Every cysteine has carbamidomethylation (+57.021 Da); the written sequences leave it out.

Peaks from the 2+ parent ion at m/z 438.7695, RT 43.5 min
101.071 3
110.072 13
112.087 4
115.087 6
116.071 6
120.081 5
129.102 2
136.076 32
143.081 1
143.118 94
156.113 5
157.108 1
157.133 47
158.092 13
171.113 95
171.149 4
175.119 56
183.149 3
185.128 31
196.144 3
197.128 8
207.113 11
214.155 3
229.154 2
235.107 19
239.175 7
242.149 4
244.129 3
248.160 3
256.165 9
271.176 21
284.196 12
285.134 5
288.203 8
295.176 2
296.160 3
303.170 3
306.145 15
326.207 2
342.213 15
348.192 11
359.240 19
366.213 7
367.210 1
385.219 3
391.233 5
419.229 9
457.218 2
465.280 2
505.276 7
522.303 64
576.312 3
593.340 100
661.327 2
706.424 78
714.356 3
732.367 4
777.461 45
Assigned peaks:
175.12: y1 +R
288.20: y2 +L
359.24: y3 +A
522.30: y4 +Y
593.34: y5 +A
706.42: y6 +L
777.46: y7 +A
171.11: b2 +VA
284.20: b3 +L
157.11: y1-H2O
158.09: y1-NH3
271.18: y2-NH3
342.21: y3-NH3
505.28: y4-NH3
576.31: y5-NH3
143.12: a2
157.13: int. AL-CO
185.13: int. AL
207.11: int. AY-CO
235.11: int. AY
256.17: int. ALA
306.15: int. AYA
348.19: int. LAY
419.23: int. ALAY
112.09: imm R-NH3
136.08: imm Y
Proposed peptide: VALAYALR - high
Modifications: none; Formula: C41H69N11O10; Error: +1.8 ppm; Backbone bonds with an ion: 7 of 7; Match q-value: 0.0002; Stretches of unproven order: none

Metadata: The analysed material came from Synechococcus elongatus PCC 7942 = FACHB-805. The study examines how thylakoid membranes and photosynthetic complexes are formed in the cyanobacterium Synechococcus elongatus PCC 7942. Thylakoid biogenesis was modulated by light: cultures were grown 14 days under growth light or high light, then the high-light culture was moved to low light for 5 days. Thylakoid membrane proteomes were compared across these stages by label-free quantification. Conditions of this sample: strain: PCC 7942; material: isolated thylakoid membranes; genotype: wild type; medium: BG11; treatment: growth light (40 µmol photons m-2 s-1); time: 14 days. The digesting enzyme was trypsin. Instrument: Q Exactive.